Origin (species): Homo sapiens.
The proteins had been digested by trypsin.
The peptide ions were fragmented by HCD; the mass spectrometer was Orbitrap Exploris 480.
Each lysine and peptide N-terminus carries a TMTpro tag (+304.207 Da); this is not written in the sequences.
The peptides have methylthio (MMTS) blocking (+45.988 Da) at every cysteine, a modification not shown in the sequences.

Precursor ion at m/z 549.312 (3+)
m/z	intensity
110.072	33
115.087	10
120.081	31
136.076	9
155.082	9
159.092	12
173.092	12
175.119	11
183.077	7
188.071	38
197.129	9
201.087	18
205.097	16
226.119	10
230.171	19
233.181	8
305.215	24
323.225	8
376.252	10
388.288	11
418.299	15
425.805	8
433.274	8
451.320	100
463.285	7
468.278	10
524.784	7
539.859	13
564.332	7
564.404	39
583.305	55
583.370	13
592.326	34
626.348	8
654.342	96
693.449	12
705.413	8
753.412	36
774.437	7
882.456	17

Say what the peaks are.
y1 +K at 451.32, y2 +L at 564.40, y3 +E at 693.45, b1 +Y at 468.28, b2 +D at 583.31, b3 +A at 654.34, b4 +V at 753.41, b5 +E at 882.46, a3 at 626.35, internal EA-CO at 173.09, internal EA-H2O at 183.08, internal EA at 201.09, Imm-Y at 136.08, whole tag at 305.22

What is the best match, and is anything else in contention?
* YDAVEAELK: very strong

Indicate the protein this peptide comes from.
Protein FAM50A (FAM50A, Q14320), residues 53 to 61; number of other genes with the same peptide: 1.

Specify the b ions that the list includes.
b1, b2, b3, b4 and b5.